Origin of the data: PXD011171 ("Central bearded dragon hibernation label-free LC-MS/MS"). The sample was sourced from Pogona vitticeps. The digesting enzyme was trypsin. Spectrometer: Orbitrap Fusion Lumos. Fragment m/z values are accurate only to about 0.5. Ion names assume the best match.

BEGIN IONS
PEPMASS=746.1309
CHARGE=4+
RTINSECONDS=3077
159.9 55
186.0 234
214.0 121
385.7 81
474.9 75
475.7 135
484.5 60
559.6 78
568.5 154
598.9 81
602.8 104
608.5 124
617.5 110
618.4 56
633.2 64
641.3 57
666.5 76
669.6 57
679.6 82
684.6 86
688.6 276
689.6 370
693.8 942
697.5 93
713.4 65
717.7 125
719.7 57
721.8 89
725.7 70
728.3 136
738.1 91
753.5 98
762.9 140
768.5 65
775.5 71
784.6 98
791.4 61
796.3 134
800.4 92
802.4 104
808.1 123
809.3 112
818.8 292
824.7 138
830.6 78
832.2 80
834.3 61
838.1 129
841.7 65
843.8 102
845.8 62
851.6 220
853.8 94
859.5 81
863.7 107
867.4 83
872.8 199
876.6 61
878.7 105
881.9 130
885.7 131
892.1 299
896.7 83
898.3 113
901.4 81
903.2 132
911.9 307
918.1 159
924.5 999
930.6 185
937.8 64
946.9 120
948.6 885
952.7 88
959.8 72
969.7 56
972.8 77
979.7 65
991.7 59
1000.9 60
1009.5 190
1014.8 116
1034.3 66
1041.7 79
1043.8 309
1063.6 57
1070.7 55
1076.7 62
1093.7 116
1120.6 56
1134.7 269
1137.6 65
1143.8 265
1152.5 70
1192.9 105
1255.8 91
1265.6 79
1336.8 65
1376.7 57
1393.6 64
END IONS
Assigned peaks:
y10(2+): 474.9
y7: 617.5
y7 13C: 618.4
y8: 688.6
b16(2+): 832.2
y9: 851.6
y17(2+): 881.9
b9: 896.7
b18(2+): 924.5
y10-H2O: 930.6
y18(2+): 946.9
y10: 948.6
y20(2+): 1043.8
y11: 1134.7
y22(2+): 1143.8
y26(2+): 1336.8
Peptide: VLPGTEVTVGHEEEQGGKWPYAGTAGAIK
Probability: 99%
Chemical formula: C133H205N35O43
Precursor mass error: +0.5 ppm
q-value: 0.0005
From protein: Glutamine amidotransferase-like class 1 domain-containing protein 3, mitochondrial (GATD3, A0ABM5FY16)
Measured neutral mass: 2980.494 Da
Residues whose order the peaks leave open: V1-P3, G4-V7, T8-V9, G10-H11, E13-G16, G17-K18, G23-K29